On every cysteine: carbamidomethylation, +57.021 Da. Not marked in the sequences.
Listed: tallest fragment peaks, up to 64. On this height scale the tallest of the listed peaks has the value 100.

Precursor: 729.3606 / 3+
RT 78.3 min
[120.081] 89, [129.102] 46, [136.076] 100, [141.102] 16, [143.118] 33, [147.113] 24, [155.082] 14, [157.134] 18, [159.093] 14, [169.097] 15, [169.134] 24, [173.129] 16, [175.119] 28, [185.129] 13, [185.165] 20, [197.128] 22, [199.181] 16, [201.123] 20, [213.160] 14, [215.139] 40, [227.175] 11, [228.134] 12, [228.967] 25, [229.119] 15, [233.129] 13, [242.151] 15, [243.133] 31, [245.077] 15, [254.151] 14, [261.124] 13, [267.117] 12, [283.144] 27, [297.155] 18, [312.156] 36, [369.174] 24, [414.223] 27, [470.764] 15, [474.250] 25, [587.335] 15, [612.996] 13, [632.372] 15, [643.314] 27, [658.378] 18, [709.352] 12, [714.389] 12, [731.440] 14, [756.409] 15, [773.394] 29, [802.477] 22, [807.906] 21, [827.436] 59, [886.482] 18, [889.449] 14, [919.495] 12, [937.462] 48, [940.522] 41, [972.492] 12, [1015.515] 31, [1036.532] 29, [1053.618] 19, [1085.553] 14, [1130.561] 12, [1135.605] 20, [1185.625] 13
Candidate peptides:
1. MYAPSVIFFDEIDAIAPMR | 90%
PTMs: none | Molecular formula: C101H152N22O28S2 | Theoretical neutral mass: 2185.0588 Da | Bond coverage: 8 of 18 | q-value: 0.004 | Observed mass: 2185.060 Da
Fragment matches: 175.119 y1 | 474.250 y4 | 587.335 y5 | 658.378 y6 | 773.394 y7 | 886.482 y8 | 1015.515 y9 | 1130.561 y10 | 229.119 y4-NH3²⁺ | 937.462 y17-H2O²⁺ | 267.117 a2 | 120.081 immonium F | 136.076 immonium Y
Probably mixed in: RGGSVADIAILVVDITEGFQK [z=3] - 147.113 y1 | 643.314 b7 | 709.352 y6 | 827.436 b9 | 940.522 b10 | 1036.532 y9 | 1135.605 y10

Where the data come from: The sample: organism: Metallosphaera javensis; material: whole cells; treatment: none (host monoculture). Enzyme: trypsin. Fragmentation was carried out by HCD, with Orbitrap Exploris 480 as the instrument.